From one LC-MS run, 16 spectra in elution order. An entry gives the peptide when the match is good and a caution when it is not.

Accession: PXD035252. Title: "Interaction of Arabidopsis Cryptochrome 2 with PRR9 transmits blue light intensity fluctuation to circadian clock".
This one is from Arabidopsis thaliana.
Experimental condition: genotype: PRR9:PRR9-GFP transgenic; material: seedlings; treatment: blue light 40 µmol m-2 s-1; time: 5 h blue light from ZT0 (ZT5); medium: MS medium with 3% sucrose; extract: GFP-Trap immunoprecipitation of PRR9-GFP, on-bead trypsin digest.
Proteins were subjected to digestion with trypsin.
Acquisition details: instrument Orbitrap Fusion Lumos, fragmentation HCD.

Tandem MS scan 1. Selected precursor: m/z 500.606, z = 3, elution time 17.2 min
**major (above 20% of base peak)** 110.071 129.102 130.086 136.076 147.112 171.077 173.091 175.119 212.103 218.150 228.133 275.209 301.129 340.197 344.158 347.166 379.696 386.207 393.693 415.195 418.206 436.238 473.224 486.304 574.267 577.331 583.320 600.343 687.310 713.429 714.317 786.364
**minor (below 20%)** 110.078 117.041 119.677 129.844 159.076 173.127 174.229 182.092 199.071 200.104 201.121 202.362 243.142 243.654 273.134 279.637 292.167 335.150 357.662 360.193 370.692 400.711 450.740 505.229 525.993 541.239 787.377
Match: HYKEEVLNPNKK with an M+1 precursor, very high, 99%
Assignments:
110.071: imm H
129.102: y1-H2O
130.086: y1-NH3
136.076: imm Y
147.112: y1
212.103: NP internal
228.133: LN internal
243.654: y4^2+
273.134: a2
275.209: y2
279.637: b4^2+
292.167: y5-NH3^2+
301.129: b2
335.150: b5-H2O^2+
340.197: PNK internal
344.158: b5^2+
393.693: b6^2+
486.304: y4
541.239: b4-NH3
583.320: y5-NH3
600.343: y5
687.310: b5
713.429: y6

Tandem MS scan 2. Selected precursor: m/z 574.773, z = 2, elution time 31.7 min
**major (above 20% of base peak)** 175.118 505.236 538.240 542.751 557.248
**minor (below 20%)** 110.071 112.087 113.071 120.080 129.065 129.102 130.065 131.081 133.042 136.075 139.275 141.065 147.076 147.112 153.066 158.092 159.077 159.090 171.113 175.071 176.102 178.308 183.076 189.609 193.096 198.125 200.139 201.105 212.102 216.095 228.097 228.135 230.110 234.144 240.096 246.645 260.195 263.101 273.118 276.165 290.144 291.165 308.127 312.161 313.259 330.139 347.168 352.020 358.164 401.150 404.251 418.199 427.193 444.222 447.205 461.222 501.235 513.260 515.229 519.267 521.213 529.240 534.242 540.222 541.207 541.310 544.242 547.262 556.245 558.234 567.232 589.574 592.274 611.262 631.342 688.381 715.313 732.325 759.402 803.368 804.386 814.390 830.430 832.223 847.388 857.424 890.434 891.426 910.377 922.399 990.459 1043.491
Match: EQSDFHLGSK with an M+1 precursor, high, 90%
Assignments:
110.071: imm H
120.080: imm F
129.102: y1-H2O
147.112: y1
230.110: a2
234.144: y2
240.096: b2-H2O
291.165: y3
404.251: y4
501.235: y9-NH3^2+
541.310: y5
688.381: y6
890.434: y8

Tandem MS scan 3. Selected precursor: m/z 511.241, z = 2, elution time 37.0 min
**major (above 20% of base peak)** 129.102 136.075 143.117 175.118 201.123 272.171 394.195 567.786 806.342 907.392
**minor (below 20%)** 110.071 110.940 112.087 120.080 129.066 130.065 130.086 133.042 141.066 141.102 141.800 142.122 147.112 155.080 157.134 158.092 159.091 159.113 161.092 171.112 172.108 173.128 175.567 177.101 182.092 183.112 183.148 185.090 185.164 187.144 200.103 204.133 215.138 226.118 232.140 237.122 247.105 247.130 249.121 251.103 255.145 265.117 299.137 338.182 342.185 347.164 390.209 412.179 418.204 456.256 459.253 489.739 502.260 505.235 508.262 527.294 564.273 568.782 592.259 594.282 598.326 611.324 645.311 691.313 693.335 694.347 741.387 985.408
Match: ITDWDSQR with an M+1 precursor, very high, 99%
Assignments:
112.087: imm R-NH3
158.092: y1-NH3
159.091: imm W
175.118: y1
187.144: a2
215.138: b2
390.209: y3
505.235: y4
691.313: y5
806.342: y6
907.392: y7

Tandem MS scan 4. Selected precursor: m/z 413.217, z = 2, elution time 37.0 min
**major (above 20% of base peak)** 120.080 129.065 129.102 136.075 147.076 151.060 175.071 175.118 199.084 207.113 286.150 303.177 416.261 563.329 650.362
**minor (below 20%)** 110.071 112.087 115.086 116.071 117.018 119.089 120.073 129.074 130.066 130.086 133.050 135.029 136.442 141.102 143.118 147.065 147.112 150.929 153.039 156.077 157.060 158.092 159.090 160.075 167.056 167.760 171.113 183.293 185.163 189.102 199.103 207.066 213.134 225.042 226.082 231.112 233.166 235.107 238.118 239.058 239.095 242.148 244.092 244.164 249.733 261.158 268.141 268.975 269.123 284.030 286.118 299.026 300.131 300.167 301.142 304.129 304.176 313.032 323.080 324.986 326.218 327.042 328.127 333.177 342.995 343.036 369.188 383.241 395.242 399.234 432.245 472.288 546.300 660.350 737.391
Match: SSSFLQR with an M+1 precursor, very high, 99%
Assignments:
112.087: imm R-NH3
120.080: imm F
147.076: a2
157.060: b2-H2O
158.092: y1-NH3
175.071: b2
175.118: y1
207.113: SF-CO internal
233.166: FL-CO internal
235.107: SF internal
242.148: LQ internal
244.092: b3-H2O
261.158: FL internal
286.150: y2-NH3
303.177: y2
399.234: y3-NH3
416.261: y3
546.300: y4-NH3
563.329: y4
650.362: y5
737.391: y6

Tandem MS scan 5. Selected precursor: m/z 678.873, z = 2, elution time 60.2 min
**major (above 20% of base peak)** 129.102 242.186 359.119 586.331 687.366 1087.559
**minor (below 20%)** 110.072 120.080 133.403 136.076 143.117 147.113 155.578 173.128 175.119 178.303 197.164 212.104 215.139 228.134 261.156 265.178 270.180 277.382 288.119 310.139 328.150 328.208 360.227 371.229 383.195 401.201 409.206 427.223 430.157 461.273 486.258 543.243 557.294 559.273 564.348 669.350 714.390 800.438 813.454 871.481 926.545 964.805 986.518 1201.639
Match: (cam)-VITDAIPETVGGK, moderate, 65%
Assignments:
129.102: a1
147.113: y1
215.139: IT internal
242.186: a2
261.156: y3
270.180: b2
288.119: TDA internal
310.139: PET-H2O internal
328.150: PET internal
360.227: y4
371.229: b3
401.201: ITDA internal
461.273: y5
486.258: b4
557.294: b5
669.350: y7-H2O
687.366: y7
800.438: y8
871.481: y9
986.518: y10
1087.559: y11

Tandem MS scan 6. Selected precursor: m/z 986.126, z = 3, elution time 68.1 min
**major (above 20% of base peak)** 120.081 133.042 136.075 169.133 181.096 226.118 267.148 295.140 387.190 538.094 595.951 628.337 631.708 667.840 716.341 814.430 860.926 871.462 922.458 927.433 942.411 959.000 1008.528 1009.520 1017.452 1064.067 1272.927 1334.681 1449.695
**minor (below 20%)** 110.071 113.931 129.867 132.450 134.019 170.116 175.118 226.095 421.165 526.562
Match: FFC(cam)GTDSPQPVTGIDPTQHGSVPASPTR, high, 90%
Assignments:
110.071: imm H
120.081: imm F
133.042: imm C(cam)
175.118: y1
226.118: PQ internal
267.148: a2
295.140: b2
628.337: y6
667.840: y13^2+
716.341: y14-H2O^2+
814.430: y8
860.926: y17^2+
871.462: y9
959.000: y19^2+
1008.528: y10
1334.681: y13
1449.695: y14

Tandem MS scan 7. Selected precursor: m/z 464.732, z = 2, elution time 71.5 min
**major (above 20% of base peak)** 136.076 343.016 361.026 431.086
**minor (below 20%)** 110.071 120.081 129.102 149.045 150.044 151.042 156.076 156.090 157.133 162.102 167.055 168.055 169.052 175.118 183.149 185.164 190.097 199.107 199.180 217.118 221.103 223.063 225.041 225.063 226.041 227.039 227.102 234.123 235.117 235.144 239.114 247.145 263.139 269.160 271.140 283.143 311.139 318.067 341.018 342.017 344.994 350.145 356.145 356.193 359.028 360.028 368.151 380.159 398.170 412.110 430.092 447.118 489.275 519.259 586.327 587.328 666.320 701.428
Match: YVFYSIH, moderate, 70%
Assignments:
110.071: imm H
120.081: imm F
136.076: imm Y
156.076: y1
235.144: a2
263.139: b2
269.160: y2
356.193: y3
380.159: FYS-H2O internal
398.170: FYS internal
519.259: y4
666.320: y5

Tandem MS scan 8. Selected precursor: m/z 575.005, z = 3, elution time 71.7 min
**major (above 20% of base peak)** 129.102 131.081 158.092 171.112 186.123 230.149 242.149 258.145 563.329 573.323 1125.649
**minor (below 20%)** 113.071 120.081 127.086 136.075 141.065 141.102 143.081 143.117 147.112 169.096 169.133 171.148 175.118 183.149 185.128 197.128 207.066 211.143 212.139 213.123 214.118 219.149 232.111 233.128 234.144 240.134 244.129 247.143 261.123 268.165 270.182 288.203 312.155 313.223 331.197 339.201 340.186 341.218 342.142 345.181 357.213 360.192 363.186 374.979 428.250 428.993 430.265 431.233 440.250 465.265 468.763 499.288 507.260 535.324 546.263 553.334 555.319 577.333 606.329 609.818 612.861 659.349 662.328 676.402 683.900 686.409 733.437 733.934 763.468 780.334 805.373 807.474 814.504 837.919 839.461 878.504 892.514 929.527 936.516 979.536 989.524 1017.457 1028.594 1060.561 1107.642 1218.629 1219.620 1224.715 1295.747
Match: (cam)-TVVAAVPVDKLPLESK, moderate, 70%
Assignments:
129.102: y1-H2O
131.081: a1
143.081: AA internal
143.117: VA-CO internal
147.112: y1
169.133: VP-CO internal
171.112: VA internal
183.149: LP-CO internal
197.128: VP internal
211.143: LP internal
230.149: a2
234.144: y2
240.134: b2-H2O
242.149: VAA internal
244.129: DK internal
258.145: b2
268.165: AVP internal
270.182: VVA internal
312.155: PVD internal
339.201: b3-H2O
340.186: PLE internal
341.218: VVAA internal
345.181: y3-H2O
357.213: b3
363.186: y3
428.250: b4
440.250: PVDK internal
465.265: y8^2+
499.288: b5
553.334: PVDKL internal
555.319: y5-H2O
563.329: y10^2+
573.323: y5
612.861: y11^2+
683.900: y13^2+
686.409: y6
733.437: y14^2+
733.934: y14^2+ 13C
814.504: y7
929.527: y8
1028.594: y9
1107.642: y10-H2O
1125.649: y10
1224.715: y11
1295.747: y12

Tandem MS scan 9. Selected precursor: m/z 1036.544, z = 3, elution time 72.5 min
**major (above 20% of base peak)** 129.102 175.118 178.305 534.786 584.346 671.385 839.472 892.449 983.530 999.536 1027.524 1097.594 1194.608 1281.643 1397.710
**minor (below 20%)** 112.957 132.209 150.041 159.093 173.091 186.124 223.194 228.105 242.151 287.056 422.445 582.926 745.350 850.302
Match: SATGKPLSSAVSVAVLNQDSPNGSPASPAIQR with an M+1 precursor, high, 90%
Assignments:
173.091: AT internal
175.118: y1
186.124: GK internal
534.786: b12-H2O^2+
584.346: y5
671.385: y6
839.472: y8
983.530: y10
999.536: b11
1194.608: y12
1281.643: y13

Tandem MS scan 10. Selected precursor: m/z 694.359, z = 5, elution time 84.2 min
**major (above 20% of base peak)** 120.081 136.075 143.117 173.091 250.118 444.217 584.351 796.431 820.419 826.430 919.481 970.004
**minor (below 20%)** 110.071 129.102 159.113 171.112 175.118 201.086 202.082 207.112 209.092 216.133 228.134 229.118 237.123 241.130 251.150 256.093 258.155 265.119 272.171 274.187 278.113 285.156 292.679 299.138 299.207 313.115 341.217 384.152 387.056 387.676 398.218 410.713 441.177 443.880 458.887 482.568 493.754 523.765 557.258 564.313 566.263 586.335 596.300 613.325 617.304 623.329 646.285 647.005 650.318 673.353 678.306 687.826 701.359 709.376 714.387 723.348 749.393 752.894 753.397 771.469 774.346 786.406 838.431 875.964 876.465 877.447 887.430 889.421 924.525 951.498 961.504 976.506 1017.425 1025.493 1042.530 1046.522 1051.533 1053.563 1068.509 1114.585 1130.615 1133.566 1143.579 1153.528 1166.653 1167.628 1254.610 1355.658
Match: (cam)-LKASTDFVGLNYYTSVFSNHLEKPDPSKPR, high, 85%
Assignments:
110.071: imm H
120.081: imm F
136.075: imm Y
143.117: a1
171.112: b1
175.118: y1
202.082: SN internal
216.133: SK internal
228.134: LN internal
237.123: YT-CO internal
250.118: NY-CO internal
251.150: HL internal
265.119: YT internal
272.171: y2
278.113: NY internal
285.156: GLN internal
292.679: y5^2+
299.207: b2
410.713: b7^2+
441.177: NYY internal
584.351: y5
613.325: y16^3+
647.005: y17^3+
673.353: b6
701.359: y18^3+
709.376: y12^2+
752.894: y13^2+
753.397: y13^2+ 13C
796.431: y7
820.419: b7
826.430: y14^2+
875.964: y15^2+
876.465: y15^2+ 13C
919.481: b8
924.525: y8
970.004: y17^2+
976.506: b9
1042.530: y18-H2O^2+
1051.533: y18^2+
1053.563: y9
1166.653: y10

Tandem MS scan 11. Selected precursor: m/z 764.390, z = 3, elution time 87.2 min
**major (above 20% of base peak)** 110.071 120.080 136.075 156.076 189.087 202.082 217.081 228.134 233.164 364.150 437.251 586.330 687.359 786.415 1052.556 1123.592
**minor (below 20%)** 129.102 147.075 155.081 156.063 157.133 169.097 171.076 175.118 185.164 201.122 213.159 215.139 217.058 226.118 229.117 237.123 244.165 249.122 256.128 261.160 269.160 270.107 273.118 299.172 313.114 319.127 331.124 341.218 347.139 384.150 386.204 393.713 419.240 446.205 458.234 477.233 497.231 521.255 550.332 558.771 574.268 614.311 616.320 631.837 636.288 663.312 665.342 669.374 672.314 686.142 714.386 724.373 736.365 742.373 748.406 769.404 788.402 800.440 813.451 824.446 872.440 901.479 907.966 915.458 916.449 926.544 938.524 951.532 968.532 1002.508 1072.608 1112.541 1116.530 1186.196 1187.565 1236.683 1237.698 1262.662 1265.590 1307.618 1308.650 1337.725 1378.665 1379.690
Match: SEFLAGDSFTLADLHHLPAIH, very high, 99%
Assignments:
110.071: imm H
120.080: imm F
156.076: y1
169.097: PA internal
189.087: a2
201.122: DL-CO internal
215.139: TL internal
217.081: b2
229.117: DL internal
233.164: FL-CO internal
249.122: FT internal
261.160: FL internal
269.160: y2
331.124: AGDS internal
364.150: b3
419.240: y4-H2O
437.251: y4
477.233: b4
550.332: y5
669.374: y12^2+
786.415: y14^2+
824.446: y7
872.440: y16^2+
907.966: y17^2+
1052.556: y9
1123.592: y10
1236.683: y11
1337.725: y12

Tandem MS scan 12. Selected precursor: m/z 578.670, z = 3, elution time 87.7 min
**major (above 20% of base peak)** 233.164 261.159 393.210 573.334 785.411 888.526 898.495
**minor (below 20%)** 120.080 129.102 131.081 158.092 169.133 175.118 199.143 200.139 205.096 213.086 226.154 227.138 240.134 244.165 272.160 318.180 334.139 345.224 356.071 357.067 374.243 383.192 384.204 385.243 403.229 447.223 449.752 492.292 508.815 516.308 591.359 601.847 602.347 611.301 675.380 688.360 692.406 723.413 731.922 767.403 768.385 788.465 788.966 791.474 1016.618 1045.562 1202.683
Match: KYGLIVTLQEALIDR with an M+2 precursor, very low, 35%
Assignments:
158.092: y1-NH3
175.118: y1
403.229: y3
508.815: b9^2+
516.308: y4
573.334: b10^2+
692.406: y12^2+
1016.618: b9

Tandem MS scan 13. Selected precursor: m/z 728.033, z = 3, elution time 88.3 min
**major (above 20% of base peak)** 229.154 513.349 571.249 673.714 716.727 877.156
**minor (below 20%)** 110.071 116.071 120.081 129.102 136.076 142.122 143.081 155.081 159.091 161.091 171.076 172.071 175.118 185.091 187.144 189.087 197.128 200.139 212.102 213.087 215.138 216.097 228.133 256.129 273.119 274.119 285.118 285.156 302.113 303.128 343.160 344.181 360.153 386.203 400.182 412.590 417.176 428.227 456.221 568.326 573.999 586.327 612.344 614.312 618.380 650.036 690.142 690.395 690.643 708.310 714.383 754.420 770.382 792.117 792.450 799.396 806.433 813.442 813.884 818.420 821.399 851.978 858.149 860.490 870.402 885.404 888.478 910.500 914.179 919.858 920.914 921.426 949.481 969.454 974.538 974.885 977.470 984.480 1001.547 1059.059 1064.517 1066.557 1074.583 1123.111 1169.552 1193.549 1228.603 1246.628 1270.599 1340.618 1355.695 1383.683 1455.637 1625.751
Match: ITNGLDFEDKLHPGGPFDPL, high, 90%
Assignments:
110.071: imm H
120.081: imm F
187.144: a2
197.128: b2-H2O
212.102: PGG internal
215.138: b2
229.154: y2
273.119: TNG internal
285.156: NGL internal
344.181: y3
360.153: PFD internal
386.203: b4
400.182: NGLD internal
417.176: GPFD internal
456.221: PGGPF internal
571.249: PGGPFD internal
614.312: b6
799.396: y8
977.470: b18^2+
984.480: y18^2+
1246.628: b11
1355.695: a12
1383.683: b12

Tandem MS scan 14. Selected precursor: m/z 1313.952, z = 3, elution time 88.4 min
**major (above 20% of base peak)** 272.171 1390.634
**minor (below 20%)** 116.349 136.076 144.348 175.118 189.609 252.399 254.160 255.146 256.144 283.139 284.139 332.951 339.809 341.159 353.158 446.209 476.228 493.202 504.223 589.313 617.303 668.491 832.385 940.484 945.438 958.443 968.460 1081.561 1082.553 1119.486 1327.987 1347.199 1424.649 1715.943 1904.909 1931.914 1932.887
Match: RPNMNAGNLLNGGDSIGSYPWGYIPANYPSGGYPDPR with an M+2 precursor, high, 90%
Assignments:
136.076: imm Y
175.118: y1
254.160: b2
255.146: y2-NH3
256.144: PW-CO internal
272.171: y2
283.139: PAN internal
284.139: PW internal
341.159: PWG internal
476.228: b9-NH3^2+
504.223: YPWG internal
617.303: PWGYI internal
832.385: b17-H2O^2+
945.438: y9
968.460: b9
1081.561: b10
1390.634: y13
1424.649: b14
1931.914: b19

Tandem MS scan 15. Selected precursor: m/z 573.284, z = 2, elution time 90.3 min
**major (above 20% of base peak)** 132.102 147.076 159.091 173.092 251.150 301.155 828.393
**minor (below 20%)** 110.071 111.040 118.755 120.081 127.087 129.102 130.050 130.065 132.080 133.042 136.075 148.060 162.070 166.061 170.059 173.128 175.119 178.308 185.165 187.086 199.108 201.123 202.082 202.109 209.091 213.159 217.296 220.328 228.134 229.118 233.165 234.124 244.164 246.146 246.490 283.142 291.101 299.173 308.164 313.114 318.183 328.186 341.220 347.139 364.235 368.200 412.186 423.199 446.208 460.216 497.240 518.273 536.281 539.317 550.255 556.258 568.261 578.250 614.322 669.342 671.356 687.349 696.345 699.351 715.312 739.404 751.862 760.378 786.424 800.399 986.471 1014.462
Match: LHLGDYEWL, very high, 99%
Assignments:
110.071: imm H
132.102: y1
136.075: imm Y
159.091: imm W
251.150: b2
318.183: y2
364.235: b3
423.199: HLGD internal
518.273: b5-H2O
536.281: b5
671.356: a6
699.351: b6
800.399: a7
828.393: b7
986.471: a8
1014.462: b8

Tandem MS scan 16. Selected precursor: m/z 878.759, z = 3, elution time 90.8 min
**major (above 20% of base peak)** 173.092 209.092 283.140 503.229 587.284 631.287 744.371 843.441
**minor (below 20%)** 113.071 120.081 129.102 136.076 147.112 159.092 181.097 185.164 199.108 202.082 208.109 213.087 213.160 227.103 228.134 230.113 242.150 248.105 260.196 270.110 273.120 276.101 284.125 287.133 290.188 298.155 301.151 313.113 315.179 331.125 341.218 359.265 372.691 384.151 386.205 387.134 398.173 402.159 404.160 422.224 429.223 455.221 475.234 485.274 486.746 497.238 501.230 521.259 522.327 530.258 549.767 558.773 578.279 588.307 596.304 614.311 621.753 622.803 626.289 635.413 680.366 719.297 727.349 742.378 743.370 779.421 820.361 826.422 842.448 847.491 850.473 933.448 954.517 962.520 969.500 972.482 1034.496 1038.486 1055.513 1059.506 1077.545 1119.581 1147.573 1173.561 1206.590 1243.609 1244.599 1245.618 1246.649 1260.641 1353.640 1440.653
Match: WKNPWIDNPEFEDDPDLYVLK with an M+1 precursor, high, 90%
Assignments:
120.081: imm F
129.102: y1-H2O
136.076: imm Y
147.112: y1
159.092: imm W
260.196: y2
298.155: b2-NH3
315.179: b2
359.265: y3
429.223: b3
522.327: y4
635.413: y5
847.491: y7
962.520: y8
1077.545: y9
1206.590: y10
1353.640: y11